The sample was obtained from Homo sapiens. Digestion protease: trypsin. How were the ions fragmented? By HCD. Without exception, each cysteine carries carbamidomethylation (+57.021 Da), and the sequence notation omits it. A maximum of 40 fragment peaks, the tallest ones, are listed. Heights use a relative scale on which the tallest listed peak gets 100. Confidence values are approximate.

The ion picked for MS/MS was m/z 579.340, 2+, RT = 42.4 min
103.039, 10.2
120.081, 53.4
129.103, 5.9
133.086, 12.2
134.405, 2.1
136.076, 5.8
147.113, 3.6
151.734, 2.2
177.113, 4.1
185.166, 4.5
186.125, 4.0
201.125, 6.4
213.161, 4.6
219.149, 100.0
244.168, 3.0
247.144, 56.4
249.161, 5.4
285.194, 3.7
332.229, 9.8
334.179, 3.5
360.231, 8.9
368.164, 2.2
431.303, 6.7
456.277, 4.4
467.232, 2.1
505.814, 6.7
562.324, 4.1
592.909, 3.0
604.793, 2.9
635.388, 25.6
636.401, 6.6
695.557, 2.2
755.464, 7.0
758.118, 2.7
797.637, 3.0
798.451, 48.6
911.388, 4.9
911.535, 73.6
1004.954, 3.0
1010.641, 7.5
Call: FVLYGFVGKK (99%)
PTMs: none
Molecular formula: C59H88N12O12
Calculated monoisotopic mass: 1156.6645 Da
Bonds covered: 7 of 9
Protein match: Tenascin-X (TNXB, P22105)
Organism: Homo sapiens
Neutral mass: 1156.665 Da
Residues the ladder does not order: G5-F6, G8-K9
Ions assigned: 120.081 (imm(F)) | 129.103 (y1-H2O) | 136.076 (imm(Y)) | 147.113 (y1) | 185.166 (internal-VL-CO) | 186.125 (internal-GK) | 213.161 (internal-VL) | 219.149 (a2) | 247.144 (b2) | 285.194 (internal-VGK) | 332.229 (y3) | 334.179 (internal-LYG) | 360.231 (b3) | 368.164 (internal-YGF) | 431.303 (y4) | 456.277 (y8^2) | 467.232 (internal-YGFV) | 505.814 (y9^2) | 635.388 (y6) | 798.451 (y7) | 911.535 (y8)